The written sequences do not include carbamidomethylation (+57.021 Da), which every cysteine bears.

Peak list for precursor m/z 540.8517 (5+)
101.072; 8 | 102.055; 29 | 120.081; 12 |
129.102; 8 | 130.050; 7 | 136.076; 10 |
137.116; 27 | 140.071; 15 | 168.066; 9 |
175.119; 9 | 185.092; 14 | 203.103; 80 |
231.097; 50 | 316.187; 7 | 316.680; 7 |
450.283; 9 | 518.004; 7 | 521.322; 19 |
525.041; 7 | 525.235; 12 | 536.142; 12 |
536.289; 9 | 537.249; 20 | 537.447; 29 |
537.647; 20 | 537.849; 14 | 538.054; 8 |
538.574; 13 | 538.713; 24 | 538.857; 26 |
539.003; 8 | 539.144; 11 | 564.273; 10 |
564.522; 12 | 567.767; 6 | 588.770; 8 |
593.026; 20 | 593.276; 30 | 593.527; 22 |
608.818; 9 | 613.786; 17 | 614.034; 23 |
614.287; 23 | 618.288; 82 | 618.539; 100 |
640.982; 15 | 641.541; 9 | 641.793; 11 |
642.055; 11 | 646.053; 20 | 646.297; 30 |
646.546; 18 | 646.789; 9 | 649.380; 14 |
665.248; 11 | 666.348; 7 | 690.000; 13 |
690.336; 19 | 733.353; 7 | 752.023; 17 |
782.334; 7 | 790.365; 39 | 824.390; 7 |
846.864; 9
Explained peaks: y1 +R = 175.119, y3 +FK = 450.283, y4 +A = 521.322, y5 +Q = 649.380, y10++ = 641.793, y13++ +PAE = 790.365, y16+++ +GKR = 640.982, y17+++ +F = 690.000, y19+++ +GE = 752.023, b2 +TE = 231.097, y5-NH3++ = 316.680, a2 = 203.103, precursor-H2O^5 = 537.249, precursor-NH3^5 = 537.447, immonium Q = 101.072, immonium E = 102.055, immonium F = 120.081, precursor-NH3^5 iso1 = 537.647, precursor-NH3^5 iso2 = 537.849, precursor-NH3^5 iso3 = 538.054, y17+++ iso1 = 690.336
What it could be:
- TETN(+0.98)GEFGKRPAEDMEEEQAFKR, high, 90%
Monoisotopic mass: 2699.2133 Da
Backbone bonds with an ion: 10 of 22
Source protein: Heterogeneous nuclear ribonucleoprotein K (HNRNPK, P61978)
Protein's organism: Homo sapiens
Precursor neutral mass: 2699.222 Da
Residues whose order the peaks leave open: T1-E2, T3-N4, G5-E6, G8-R10, P11-E13, D14-E18, F21-K22

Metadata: The biological source of the sample is Homo sapiens. The sample: material: FFPE prostate tissue; extract: whole cell protein extract; method: super-SILAC spike-in, SAX fractionation, Q Exactive. The fragments were produced by HCD.